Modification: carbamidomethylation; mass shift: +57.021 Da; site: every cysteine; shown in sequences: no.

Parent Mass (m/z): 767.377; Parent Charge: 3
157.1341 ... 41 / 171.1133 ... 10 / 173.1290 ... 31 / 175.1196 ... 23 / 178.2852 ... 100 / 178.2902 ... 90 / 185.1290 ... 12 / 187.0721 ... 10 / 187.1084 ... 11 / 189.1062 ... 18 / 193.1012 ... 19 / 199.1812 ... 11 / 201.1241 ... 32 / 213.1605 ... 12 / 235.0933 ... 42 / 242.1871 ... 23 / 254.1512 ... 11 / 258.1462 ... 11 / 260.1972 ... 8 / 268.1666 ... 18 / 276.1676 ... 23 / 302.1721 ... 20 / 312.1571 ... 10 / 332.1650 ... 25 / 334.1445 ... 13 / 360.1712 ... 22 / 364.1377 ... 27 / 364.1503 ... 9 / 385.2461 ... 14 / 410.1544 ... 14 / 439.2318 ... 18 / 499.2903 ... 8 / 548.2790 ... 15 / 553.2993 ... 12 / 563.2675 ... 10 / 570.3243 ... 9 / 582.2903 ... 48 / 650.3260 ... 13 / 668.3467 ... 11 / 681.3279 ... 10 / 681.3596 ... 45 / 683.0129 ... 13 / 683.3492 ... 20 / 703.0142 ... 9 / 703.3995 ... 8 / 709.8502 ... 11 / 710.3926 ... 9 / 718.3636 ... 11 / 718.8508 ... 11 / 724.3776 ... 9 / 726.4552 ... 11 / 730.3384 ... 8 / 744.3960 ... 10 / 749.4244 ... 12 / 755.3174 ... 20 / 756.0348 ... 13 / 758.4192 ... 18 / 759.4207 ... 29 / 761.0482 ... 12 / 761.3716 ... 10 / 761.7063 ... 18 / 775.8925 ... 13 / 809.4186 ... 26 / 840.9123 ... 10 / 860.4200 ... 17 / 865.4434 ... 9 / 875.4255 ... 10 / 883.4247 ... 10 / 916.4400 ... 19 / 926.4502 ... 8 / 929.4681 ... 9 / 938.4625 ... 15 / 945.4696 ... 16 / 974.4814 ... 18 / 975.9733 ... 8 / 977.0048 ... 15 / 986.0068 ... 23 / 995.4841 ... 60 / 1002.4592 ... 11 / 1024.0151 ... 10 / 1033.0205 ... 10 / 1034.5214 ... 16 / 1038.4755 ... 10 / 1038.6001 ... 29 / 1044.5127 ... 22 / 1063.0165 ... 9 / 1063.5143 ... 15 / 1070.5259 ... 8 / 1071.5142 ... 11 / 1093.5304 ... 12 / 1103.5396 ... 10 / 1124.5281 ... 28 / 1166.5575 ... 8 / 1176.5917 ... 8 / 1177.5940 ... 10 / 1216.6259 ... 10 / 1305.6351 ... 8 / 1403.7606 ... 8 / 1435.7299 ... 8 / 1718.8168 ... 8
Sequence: ATIVNAGSSDFLEGEQVE(me)YSR(me) 90%
Formula: C99H154N26O37 | Intensity explained: 24% | Backbone bonds with an ion: 13 of 20 | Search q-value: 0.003 | From protein: DNA-directed RNA polymerase subunit beta' (rpoC, P0A8T8) | Protein's organism: Escherichia coli
Assigned peaks:
268.17 → b3-H2O
276.17 → y2
385.25 → b4
439.23 → y3
499.29 → b5
553.30 → b6-NH3
570.32 → b6
582.29 → y4
681.36 → y5
761.37 → parent-H2O 3+
761.71 → parent-NH3 3+
809.42 → y6
916.44 → b10
938.46 → y7
995.48 → y8
1063.51 → b11
1124.53 → y9
1176.59 → b12
1177.59 → b12 M+1
1305.64 → b13
1718.82 → b17

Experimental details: The analysed material came from Escherichia coli. The digestion used trypsin. Fragmentation: HCD; instrument: Orbitrap Fusion Lumos.